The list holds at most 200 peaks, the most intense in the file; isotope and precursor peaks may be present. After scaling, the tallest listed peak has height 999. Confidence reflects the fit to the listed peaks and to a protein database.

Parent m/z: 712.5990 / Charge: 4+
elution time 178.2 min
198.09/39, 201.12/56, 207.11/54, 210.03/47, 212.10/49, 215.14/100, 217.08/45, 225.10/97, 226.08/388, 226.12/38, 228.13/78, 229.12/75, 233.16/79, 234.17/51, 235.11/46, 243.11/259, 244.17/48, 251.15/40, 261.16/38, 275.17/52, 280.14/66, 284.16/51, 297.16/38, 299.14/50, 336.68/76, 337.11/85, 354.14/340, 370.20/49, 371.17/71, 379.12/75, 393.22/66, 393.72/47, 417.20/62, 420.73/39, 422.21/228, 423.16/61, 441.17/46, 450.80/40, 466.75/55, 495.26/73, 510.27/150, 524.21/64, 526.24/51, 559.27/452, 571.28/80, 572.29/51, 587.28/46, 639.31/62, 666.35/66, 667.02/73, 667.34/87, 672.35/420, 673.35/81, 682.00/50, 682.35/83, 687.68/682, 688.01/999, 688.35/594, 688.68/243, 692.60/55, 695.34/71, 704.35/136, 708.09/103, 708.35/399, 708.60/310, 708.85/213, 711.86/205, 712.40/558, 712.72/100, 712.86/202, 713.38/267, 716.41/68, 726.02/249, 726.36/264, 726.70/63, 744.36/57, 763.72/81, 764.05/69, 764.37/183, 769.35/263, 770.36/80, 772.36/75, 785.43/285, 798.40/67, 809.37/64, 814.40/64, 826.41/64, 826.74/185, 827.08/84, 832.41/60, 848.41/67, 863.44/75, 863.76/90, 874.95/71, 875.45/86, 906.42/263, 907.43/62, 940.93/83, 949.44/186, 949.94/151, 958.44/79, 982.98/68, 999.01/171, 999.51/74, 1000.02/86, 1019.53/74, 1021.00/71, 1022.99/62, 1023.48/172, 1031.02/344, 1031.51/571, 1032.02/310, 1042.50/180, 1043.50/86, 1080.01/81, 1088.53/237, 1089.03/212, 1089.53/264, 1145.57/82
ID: QNQSTLDPNSPRDFIDSFLIHM(ox)QK - 0.99
Elemental formula: C123H191N35O41S
Calculated mass: 2846.3657 Da
Error: +0.4 ppm
Explained intensity: 65%
Protein match: Cytochrome P450 2A12 (Cyp2a12, P56593)
Position in protein: 253-276
Taxon: Mus musculus
Precursor neutral mass: 2846.367 Da
Fragment assignments:
688.01,y17+++ M+1
687.68,y17+++
688.35,y17+++ M+2
559.27,y4
672.35,y5
708.35,precursor-NH3++++
226.08,b2-NH3
1031.02,y17++
354.14,b3-NH3
708.60,precursor-NH3++++ M+1
785.43,y6
1089.53,b19++ M+2
726.36,y18+++ M+1
769.35,b7-H2O
906.42,b16-NH3++
243.11,b2
726.02,y18+++
688.68,y17+++ M+3
1088.53,b19++
422.21,y3
708.85,precursor-NH3++++ M+2
1089.03,b19++ M+1
949.44,b17-H2O++
826.74,y21+++ M+1
1023.48,b18-NH3++
999.01,y17-CH4SO++
949.94,b17-H2O++ M+1
510.27,y8++
708.09,precursor-H2O++++
215.14,internal-TL
225.10,b2-H2O
827.08,y21+++ M+2
763.72,y19+++
1080.01,b19-NH3++
770.36,b7-H2O M+1
233.16,internal-FI-CO
958.44,b17++
336.68,y5++
229.12,internal-LD
999.51,y17-CH4SO++ M+1
1019.53,y8
371.17,b3
764.05,y19+++ M+1
848.41,b15-H2O++
280.14,y4++
393.22,y6++
826.41,y21+++
726.70,y18+++ M+2
1022.99,b18-H2O++
201.12,internal-LD-CO
466.75,y7++
207.11,internal-SF-CO
275.17,y2
526.24,internal-IHM(ox)Q
299.14,internal-PNS
212.10,internal-PN
441.17,b4-NH3
235.11,internal-SF
251.15,internal-IH
261.16,internal-FI

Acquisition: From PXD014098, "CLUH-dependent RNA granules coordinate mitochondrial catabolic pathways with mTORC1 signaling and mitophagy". The material is from Mus musculus. Sample conditions: material: primary hepatocytes; genotype: liver-specific Cluh knockout. The digestion used trypsin. Precursors were fragmented using HCD; instrument: Q Exactive.